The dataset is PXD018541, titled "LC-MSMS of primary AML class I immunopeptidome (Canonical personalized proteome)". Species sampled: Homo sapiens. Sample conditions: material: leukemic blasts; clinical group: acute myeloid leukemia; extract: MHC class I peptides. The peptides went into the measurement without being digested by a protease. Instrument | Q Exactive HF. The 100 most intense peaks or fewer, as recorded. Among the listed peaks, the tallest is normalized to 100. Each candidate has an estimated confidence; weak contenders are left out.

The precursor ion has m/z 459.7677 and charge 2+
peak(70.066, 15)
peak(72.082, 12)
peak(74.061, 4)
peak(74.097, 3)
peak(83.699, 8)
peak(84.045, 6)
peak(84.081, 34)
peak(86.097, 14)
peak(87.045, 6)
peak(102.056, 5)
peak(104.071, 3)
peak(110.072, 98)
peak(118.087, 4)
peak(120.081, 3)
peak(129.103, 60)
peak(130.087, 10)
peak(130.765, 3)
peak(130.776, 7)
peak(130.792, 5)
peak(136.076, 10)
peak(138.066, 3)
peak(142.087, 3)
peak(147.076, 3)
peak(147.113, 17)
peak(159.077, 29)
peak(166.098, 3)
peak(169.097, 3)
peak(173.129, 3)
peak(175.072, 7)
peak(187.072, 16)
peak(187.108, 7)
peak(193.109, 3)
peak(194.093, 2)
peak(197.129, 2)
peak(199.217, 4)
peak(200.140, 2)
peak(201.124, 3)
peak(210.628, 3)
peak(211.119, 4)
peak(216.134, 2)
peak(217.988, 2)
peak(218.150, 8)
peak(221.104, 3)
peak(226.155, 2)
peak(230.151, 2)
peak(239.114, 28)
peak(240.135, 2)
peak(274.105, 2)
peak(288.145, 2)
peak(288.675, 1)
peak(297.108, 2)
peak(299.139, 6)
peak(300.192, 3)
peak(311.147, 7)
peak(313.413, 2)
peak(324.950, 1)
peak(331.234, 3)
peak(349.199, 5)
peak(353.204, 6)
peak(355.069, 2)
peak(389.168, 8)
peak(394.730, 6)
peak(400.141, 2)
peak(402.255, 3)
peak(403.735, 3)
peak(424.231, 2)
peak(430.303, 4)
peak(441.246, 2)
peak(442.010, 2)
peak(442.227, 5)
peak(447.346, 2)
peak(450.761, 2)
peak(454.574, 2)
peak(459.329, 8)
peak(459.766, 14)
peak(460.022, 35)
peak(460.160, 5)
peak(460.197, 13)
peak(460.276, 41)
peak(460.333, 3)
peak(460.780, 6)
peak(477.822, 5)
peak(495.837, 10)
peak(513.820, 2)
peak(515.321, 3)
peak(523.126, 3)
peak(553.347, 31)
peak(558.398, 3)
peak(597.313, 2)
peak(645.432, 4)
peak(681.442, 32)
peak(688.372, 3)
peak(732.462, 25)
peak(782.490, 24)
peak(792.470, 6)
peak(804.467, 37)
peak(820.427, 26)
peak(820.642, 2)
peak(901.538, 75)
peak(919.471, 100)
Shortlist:
- DASSKVLAK (prob. 99%)
Formula: C39H71N11O14
Precursor mass error: +2.9 ppm
Matched intensity: 25%
Bonds covered: 8 of 8
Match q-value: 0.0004
Source protein: DNA polymerase lambda (POLL, Q9UGP5)
Protein's organism: Homo sapiens
Observed mass: 917.521 Da
Residues whose order the peaks leave open: none
Annotated peaks:
129.10 y1-18
84.08 imm K-17
159.08 a2
732.46 y7
147.11 y1
187.07 b2
459.77 prec^2
86.10 imm L/I
72.08 imm V
130.09 y1-17
218.15 y2
645.43 y6
430.30 y4
402.26 y8^2
201.12 y2-17
331.23 y3
558.40 y5
200.14 y2-18
450.76 prec-18^2
274.11 b3